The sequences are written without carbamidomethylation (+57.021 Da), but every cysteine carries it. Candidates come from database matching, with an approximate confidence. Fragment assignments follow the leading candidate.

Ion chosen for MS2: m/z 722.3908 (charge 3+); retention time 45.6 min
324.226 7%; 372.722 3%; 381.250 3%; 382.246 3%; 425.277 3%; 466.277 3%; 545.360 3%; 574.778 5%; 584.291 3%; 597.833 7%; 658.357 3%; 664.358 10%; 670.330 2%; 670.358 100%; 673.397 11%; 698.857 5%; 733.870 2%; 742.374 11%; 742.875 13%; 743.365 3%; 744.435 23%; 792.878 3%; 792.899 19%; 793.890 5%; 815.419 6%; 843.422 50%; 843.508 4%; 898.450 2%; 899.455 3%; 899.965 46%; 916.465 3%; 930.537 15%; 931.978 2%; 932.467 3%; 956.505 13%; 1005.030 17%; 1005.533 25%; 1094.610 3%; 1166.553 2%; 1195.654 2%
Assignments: 324.226 (PLL internal) | 372.722 (y6++) | 425.277 (PLLT internal) | 597.833 (y10++) | 670.358 (y18+++) | 673.397 (y5+) | 698.857 (y12++) | 742.374 (y13++) | 742.875 (y13++ 13C) | 744.435 (y6+) | 792.899 (y14++) | 843.422 (y15++) | 843.508 (y7+) | 899.965 (y16++) | 930.537 (y8+) | 956.505 (y17++) | 1005.030 (y18++) | 1005.533 (y18++ 13C)
Best hit: GVPLLTTSSDTYSVAEQIRK (99%)
Modifications: none
Elemental formula: C94H157N25O33
Protein: DRTGG domain-containing protein (NEF87_001704, A0ABY6HSH7)
Neutral mass: 2164.151 Da
Stretches of unproven order: G1-V2, S9-D10, T11-Y12, E16-K20

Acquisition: The material is from Candidatus Lokiarchaeum ossiferum. The sample: material: formaldehyde-crosslinked cell lysate; treatment: anti-Lokiactin antibody pull-down; extract: immunoprecipitation, on-bead digest. Enzymatic digestion was performed using trypsin. Acquired on timsTOF HT.